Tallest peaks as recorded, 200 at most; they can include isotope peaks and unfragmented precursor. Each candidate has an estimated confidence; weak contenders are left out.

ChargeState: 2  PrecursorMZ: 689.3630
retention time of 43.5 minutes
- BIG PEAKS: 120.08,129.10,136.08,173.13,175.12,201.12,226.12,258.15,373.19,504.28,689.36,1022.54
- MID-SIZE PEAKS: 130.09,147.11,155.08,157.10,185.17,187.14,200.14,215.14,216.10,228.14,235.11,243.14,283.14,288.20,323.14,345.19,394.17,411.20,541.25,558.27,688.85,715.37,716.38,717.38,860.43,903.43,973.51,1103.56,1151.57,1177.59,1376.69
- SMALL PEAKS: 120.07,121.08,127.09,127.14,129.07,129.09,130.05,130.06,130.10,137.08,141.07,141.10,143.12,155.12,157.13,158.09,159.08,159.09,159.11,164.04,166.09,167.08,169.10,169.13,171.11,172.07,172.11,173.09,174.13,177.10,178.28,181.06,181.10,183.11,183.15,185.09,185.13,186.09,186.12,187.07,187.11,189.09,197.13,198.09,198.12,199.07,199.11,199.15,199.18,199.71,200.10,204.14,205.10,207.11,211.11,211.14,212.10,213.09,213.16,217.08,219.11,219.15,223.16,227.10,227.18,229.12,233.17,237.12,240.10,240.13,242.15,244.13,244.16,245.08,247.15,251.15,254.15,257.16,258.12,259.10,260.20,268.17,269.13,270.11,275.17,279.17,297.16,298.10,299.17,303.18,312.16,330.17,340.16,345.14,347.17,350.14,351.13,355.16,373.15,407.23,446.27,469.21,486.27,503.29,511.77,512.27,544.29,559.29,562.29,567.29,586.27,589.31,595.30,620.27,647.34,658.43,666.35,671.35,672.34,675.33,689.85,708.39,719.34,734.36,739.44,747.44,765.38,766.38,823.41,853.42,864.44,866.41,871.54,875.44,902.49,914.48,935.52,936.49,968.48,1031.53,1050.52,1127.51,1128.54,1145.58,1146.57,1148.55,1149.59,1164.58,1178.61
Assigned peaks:
- y1, 147.11
- y2, 275.17
- y4, 503.29
- y5, 666.35
- y7, 860.43
- y8, 973.51
- y10, 1177.59
- y10^2, 589.31
- b2, 201.12
- b3, 258.15
- b8, 875.44
- b10, 1103.56
- y1-18, 129.10
- y1-17, 130.09
- y2-18, 257.16
- b2-18, 183.11
- b3-18, 240.13
- a2, 173.13
- precursor^2, 689.36
- imm. F, 120.08
- imm. Y, 136.08
- imm. F+i, 121.08
- imm. Y+i, 137.08
- a2+i, 174.13
- y10+i, 1178.61
Top candidate: SIGFIGHYLDQK
Reliability: high
Modifications: none
Chemical formula: C64H96N16O18
Calculated mass: 1376.7089 Da
Error: +1.9 ppm
Share of listed intensity explained: 29%
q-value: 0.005
Order taken from the database: S1-I2, G6-H7, L9-D10

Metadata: Recorded for this sample: organism: Pseudodiploria strigosa; material: coral nubbin (tissue with skeleton). The peptides result from digestion with trypsin. Recorded on Orbitrap Fusion Lumos.